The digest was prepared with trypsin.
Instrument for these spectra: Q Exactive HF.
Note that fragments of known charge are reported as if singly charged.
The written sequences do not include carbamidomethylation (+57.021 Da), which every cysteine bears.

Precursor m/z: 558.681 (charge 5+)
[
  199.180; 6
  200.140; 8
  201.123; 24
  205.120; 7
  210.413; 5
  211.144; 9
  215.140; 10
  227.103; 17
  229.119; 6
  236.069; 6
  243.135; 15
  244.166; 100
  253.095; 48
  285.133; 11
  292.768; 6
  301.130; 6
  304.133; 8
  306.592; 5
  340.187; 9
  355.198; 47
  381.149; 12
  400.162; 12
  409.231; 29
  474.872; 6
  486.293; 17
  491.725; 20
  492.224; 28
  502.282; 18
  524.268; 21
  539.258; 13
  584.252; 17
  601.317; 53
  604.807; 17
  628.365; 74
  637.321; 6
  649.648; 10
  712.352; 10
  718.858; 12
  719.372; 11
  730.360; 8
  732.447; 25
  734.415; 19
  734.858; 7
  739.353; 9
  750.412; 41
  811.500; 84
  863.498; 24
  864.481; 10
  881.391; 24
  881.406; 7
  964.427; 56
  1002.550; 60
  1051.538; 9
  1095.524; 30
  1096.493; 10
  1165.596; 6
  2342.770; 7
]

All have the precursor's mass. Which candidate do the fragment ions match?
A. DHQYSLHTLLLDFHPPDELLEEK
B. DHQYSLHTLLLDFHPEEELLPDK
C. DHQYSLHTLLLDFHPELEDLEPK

C, that is, DHQYSLHTLLLDFHPELEDLEPK. Totals of matched b and y ions: 8 for A, 9 for B and 13 for C.

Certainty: confident
Interpreted peaks: 201.123 = SL internal, 215.140 = TL internal, 227.103 = PE internal, 229.119 = LD internal, 243.135 = EL internal, 244.166 = y2, 253.095 = b2, 285.133 = FH internal, 340.187 = PEL internal, 355.198 = y3-H2O, 381.149 = b3, 400.162 = DFH internal, 486.293 = y4, 491.725 = b8++, 539.258 = b9-H2O++, 601.317 = y5, 604.807 = b10++, 649.648 = b16+++, 712.352 = y6-H2O, 718.858 = b12++, 730.360 = y6, 734.858 = y12++, 881.391 = b7, 964.427 = b8-H2O, 1051.538 = y9-H2O, 1095.524 = b9